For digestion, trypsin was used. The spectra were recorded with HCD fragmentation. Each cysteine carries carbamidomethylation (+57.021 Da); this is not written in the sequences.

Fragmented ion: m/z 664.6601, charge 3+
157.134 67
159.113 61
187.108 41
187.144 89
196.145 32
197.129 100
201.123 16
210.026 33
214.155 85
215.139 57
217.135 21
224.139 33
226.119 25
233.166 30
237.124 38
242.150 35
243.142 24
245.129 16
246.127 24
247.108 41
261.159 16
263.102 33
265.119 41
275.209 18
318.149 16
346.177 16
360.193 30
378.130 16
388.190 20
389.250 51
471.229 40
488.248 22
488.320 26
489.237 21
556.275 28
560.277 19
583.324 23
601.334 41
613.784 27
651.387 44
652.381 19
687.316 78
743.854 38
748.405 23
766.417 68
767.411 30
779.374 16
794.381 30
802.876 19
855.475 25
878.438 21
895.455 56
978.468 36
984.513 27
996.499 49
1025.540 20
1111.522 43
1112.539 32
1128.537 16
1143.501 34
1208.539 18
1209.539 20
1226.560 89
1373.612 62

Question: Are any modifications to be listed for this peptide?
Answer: No reportable modification.

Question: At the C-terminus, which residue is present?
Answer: Lysine (K).

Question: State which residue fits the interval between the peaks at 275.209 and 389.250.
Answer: The gap is 114.041, which matches asparagine (N), residue mass 114.043.

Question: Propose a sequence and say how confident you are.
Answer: QLYTLFDDTEDYVNKK (very strong)

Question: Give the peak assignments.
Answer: 275.209 = y2, 389.250 = y3, 488.320 = y4, 651.387 = y5, 895.455 = y7, 996.499 = y8, 1111.522 = y9, 556.275 = y9^2, 613.784 = y10^2, 1373.612 = y11, 687.316 = y11^2, 743.854 = y12^2, 794.381 = y13^2, 242.150 = b2, 766.417 = b6, 1226.560 = b10, 878.438 = y7-NH3, 224.139 = b2-H2O, 388.190 = b3-NH3, 488.248 = b4-H2O, 489.237 = b4-NH3, 601.334 = b5-H2O, 748.405 = b6-H2O, 978.468 = b8-H2O, 1208.539 = b10-H2O, 1209.539 = b10-NH3, 214.155 = a2, 187.144 = internal TL-CO, 197.129 = internal TL-H2O, 215.139 = internal TL, 233.166 = internal LF-CO, 237.124 = internal YT-CO, 247.108 = internal YT-H2O, 261.159 = internal LF, 263.102 = internal FD, 265.119 = internal YT, 378.130 = internal FDD

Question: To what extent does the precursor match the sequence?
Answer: That is an error of +3.1 ppm, since the calculated m/z is 664.6581.

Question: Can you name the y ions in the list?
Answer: y2, y3, y4, y5, y7, y8, y9, y10, y11, y12 and y13.

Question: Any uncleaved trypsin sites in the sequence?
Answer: Uncut after K15; total 1.

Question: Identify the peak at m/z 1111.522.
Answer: m/z 1111.522 is assigned as y9, that is, the last 9 residues (DTEDYVNKK), charge 1+.